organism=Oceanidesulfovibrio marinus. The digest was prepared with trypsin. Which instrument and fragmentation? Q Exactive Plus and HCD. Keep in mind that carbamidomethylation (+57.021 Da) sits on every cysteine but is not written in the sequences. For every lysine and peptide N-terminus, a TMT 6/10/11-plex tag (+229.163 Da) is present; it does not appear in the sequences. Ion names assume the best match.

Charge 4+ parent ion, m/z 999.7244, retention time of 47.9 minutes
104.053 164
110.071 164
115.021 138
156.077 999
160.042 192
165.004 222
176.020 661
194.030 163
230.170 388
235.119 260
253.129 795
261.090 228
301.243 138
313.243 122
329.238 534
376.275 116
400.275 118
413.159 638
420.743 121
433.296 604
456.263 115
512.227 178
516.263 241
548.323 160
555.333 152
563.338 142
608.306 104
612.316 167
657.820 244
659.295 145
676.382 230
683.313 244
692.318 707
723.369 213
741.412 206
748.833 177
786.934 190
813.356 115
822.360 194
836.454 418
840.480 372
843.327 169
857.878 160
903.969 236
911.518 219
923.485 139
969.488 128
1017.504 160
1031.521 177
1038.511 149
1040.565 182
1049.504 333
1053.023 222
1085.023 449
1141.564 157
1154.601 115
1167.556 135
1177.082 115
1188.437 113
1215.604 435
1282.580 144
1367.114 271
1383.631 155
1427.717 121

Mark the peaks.
376.28 -> y1 +K | 433.30 -> y2 +G | 548.32 -> y3 +D | 676.38 -> y5 +GA | 1031.52 -> y8 +PEE | 516.26 -> y8 2+ | 1215.60 -> y10 +PS | 608.31 -> y10 2+ | 786.93 -> y11 2+ +K | 903.97 -> y13 2+ +SM(+15.99) | 969.49 -> y14 2+ +M | 1049.50 -> y15 2+ +C | 1085.02 -> y16 2+ +A | 1141.56 -> y17 2+ +I | 1177.08 -> y18 2+ +A | 329.24 -> b1 +V | 400.28 -> b2 +A | 563.34 -> b3 +Y | 723.37 -> b4 +C | 836.45 -> b5 +I | 923.49 -> b6 +S | 1038.51 -> b7 +D | 1167.56 -> b8 +E | 1282.58 -> b9 +D | 1383.63 -> b10 +T | 1017.50 -> y15-CH4SO 2+ | 1053.02 -> y16-CH4SO 2+ | 301.24 -> a1 | 104.05 -> imm M | 230.17 -> whole tag

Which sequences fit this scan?
VAYCISDEDTMEAIACMSM(+15.99)KPSPEEGADGK
ID confidence: good
Runners-up: VAYCISDEDTMEAIACM(+15.99)SMKPSPEEGADGK [speculative]
Same sequence; the site is what is uncertain.

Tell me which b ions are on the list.
b1, b2, b3, b4, b5, b6, b7, b8, b9 and b10.

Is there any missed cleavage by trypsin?
Zero.

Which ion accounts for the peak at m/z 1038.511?
The ion at m/z 1038.511 is b7, corresponding to the first 7 residues (VAYCISD), charge 1+.